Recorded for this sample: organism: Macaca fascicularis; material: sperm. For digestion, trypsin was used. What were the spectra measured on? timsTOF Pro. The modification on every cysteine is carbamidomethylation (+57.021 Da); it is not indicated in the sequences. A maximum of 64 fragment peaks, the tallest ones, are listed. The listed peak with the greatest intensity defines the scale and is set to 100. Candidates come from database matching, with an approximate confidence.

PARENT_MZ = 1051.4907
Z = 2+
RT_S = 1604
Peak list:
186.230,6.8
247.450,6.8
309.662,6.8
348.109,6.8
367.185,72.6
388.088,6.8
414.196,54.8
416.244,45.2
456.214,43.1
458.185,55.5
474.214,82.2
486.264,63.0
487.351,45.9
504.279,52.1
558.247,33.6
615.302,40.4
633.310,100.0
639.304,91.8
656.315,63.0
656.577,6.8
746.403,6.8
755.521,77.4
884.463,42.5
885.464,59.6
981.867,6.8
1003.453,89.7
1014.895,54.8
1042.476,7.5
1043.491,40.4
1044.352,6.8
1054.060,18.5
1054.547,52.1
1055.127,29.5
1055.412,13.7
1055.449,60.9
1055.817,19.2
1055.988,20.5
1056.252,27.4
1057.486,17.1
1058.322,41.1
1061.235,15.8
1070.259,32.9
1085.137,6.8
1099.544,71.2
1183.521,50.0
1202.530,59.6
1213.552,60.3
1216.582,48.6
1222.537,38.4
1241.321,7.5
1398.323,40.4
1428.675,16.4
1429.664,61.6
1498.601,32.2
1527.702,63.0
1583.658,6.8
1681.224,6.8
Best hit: GSTVETVSQNSEHLEELSR (confidence 90%)
Mods: none; Formula: C85H140N26O36; Calculated monoisotopic mass: 2100.9924 Da; Precursor mass error: -12.1 ppm; Explained intensity: 31%; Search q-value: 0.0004; Order not fixed by the main ion series: G1-E5, T6-V7, S8-N10, S11-H13, E16-R19
Peak annotations: 456.21 is b(5)-H2O, 474.21 is b(5), 486.26 is y(4)-H2O, 504.28 is y(4), 615.30 is y(5)-H2O, 633.31 is y(5), 656.32 is b(7)-H2O, 746.40 is y(6), 1003.45 is b(10), 1099.54 is y(9), 1202.53 is b(12)-NH3, 1428.68 is y(12)